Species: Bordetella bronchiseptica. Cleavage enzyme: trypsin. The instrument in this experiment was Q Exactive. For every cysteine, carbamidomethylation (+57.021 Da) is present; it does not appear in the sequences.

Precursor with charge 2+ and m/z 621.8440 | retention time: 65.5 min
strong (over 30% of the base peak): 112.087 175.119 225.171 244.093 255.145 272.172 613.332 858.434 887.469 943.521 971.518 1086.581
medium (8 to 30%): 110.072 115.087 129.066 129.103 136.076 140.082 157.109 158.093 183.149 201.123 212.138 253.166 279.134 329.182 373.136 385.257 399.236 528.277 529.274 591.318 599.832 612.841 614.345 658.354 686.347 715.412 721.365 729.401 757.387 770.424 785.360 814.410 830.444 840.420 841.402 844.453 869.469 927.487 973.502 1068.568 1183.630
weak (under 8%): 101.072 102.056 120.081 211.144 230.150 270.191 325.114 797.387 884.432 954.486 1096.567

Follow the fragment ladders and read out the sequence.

Charge 2+ and m/z 621.8440 put the neutral mass of the precursor at 1241.673 Da.

Reading the y ions from the C-terminus, with water plus a proton (19.018) as the start:
y1 175.119: +156.101 = R
y2 272.172: +97.053 = P
y3 385.257: +113.085 = L/I
y 715.412: +330.155 = a gap, left open
y 844.453: +129.041 = E
y 973.502: +129.049 = E
y 1086.581: +113.079 = L/I
From the last y ion to the intact peptide (MH+): 156.10 = R

b series, read from the N-terminus, starting from a proton (1.007):
b2 270.191: +269.184 = a gap, perhaps L/I + R
b3 399.236: +129.045 = E
b4 528.277: +129.041 = E
b6 686.347: +158.070 = a gap, perhaps A + S, or G + T
b7 757.387: +71.040 = A
b8 858.434: +101.047 = T
b9 971.518: +113.084 = L/I
b10 1068.568: +97.050 = P
From the last b ion to the whole peptide (MH+ - H2O): 156.10 = R

These steps get as far as RLEE[gap 158.070]ATLPR, leaving the gaps open. L = Leu or Ile.

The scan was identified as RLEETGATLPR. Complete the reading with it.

- TG: calculated 158.069, observed 158.070
Peptide mass: 1241.673 Da (calculated).

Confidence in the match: near certain
Peak assignments: int GA-CO (101.072); Imm-E (102.056); Imm-R-NH3 (112.087); int GA (129.066); y1-H2O (157.109); y1-NH3 (158.093); y1 (175.119); int LP-CO (183.149); int LP (211.144); b2-NH3 (253.166); y2-NH3 (255.145); b2 (270.191); y2 (272.172); y3 (385.257); b3 (399.236); b4 (528.277); precursor-H2O²⁺ (612.841); precursor-NH3²⁺ (613.332); a6 (658.354); b6 (686.347); y7 (715.412); b7 (757.387); b8-H2O (840.420); b8-NH3 (841.402); y8 (844.453); b8 (858.434); a9 (943.521); b9-NH3 (954.486); b9 (971.518); y9 (973.502); b10 (1068.568); y10 (1086.581)